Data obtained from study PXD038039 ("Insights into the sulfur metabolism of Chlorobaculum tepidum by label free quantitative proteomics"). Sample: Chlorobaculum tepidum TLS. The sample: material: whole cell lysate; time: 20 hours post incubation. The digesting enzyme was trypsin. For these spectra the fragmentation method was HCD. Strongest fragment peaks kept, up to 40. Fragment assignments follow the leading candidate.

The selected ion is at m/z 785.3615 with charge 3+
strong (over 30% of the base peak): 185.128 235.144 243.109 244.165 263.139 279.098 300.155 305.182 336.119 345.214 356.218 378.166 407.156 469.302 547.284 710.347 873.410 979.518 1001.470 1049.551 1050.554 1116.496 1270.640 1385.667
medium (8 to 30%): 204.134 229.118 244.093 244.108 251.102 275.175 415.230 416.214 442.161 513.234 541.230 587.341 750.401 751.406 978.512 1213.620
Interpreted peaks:
| m/z | ion |
|---|---|
| 204.134 | y2 |
| 305.182 | y3 |
| 547.284 | y5 |
| 710.347 | y6 |
| 873.410 | y7 |
| 1001.470 | y9 |
| 1116.496 | y10 |
| 263.139 | b2 |
| 378.166 | b3 |
| 541.230 | b4 |
| 415.230 | y4-H2O |
| 416.214 | y4-NH3 |
| 235.144 | a2 |
| 513.234 | a4 |
| 244.093 | internal DGA |
| 407.156 | internal DGAY |
| 442.161 | internal YDY |
Peptide candidates:
1. VYDYVGWQNIDGAYYNQTGK	99%
Mods: none; Formula: C108H148N26O34; Precursor mass error: -1.0 ppm; Matched intensity: 45%; Backbone bonds with an ion: 10 of 19; Species: Chlorobaculum tepidum; Measured neutral mass: 2353.063 Da
Probable co-eluting peptide: ALDGYADLYLETPK/2 at m/z 784.90, with b2 185.128, y2 244.165, b3 300.155, y3 345.214, y5 587.341, y6 750.401, y8 978.512, y9 1049.551